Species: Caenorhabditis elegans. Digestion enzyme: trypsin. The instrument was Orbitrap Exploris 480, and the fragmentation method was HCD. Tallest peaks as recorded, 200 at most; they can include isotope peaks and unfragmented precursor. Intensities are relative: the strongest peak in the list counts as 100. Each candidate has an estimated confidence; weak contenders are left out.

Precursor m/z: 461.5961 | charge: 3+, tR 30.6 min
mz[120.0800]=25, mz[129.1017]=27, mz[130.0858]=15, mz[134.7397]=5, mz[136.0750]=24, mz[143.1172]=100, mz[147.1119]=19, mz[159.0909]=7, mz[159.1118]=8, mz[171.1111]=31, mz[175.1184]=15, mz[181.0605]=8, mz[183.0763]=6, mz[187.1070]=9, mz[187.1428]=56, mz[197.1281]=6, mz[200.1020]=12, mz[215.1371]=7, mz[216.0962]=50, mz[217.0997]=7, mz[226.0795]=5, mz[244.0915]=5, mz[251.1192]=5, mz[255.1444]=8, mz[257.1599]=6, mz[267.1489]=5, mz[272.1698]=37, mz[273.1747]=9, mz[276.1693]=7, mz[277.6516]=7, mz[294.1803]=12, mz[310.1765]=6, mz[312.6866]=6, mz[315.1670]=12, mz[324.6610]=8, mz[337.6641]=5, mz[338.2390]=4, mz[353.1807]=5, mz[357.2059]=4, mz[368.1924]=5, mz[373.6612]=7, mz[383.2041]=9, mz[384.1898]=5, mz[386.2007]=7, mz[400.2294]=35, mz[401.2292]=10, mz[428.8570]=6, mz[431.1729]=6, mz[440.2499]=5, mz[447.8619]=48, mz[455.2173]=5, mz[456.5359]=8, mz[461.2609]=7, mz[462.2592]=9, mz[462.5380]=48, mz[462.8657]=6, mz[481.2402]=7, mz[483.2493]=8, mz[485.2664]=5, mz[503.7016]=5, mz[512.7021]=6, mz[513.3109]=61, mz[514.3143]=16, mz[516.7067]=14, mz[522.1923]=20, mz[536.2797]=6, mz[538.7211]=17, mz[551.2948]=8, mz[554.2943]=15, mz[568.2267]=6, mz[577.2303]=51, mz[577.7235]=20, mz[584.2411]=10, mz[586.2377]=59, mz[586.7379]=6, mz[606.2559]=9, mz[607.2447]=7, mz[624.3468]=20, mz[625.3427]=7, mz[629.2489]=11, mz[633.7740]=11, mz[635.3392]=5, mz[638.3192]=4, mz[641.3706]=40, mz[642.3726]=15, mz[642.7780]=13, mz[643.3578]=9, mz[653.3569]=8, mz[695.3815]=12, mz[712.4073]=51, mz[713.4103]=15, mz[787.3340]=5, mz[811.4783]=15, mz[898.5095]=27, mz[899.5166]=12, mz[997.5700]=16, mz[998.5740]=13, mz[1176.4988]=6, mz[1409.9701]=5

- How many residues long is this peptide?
  13 residues.

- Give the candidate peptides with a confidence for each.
  AVSQVSVAQIQPR
Assignment confidence: near certain, 99%

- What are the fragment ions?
  143.12 (a2) | 513.31 (y4) | 712.41 (y6) | 641.37 (y5) | 272.17 (y2) | 400.23 (y3) | 171.11 (b2) | 898.51 (y8) | 624.35 (y5-NH3) | 997.57 (y9) | 514.31 (y4 M+1) | 175.12 (y1) | 811.48 (y7) | 554.29 (b6-H2O) | 713.41 (y6 M+1) | 642.37 (y5 M+1) | 998.57 (y9 M+1) | 315.17 (int. VSQ) | 695.38 (y6-NH3) | 899.52 (y8 M+1) | 401.23 (y3 M+1) | 383.20 (y3-NH3) | 273.17 (y2 M+1) | 653.36 (b7-H2O) | 255.14 (y2-NH3) | 386.20 (b4) | 257.16 (y4++) | 485.27 (b5) | 368.19 (b4-H2O)

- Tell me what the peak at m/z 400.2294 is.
  Assignment for m/z 400.2294: y3, i.e. the last 3 residues (QPR), charge 1+.

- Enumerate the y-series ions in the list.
  y1, y2, y3, y4, y5, y6, y7, y8 and y9.

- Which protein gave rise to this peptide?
  PDZ GRASP-type domain-containing protein (CELE_Y42H9AR.1, Q9N3Y1), residues 211 to 223.

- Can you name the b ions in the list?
  b2, b4 and b5.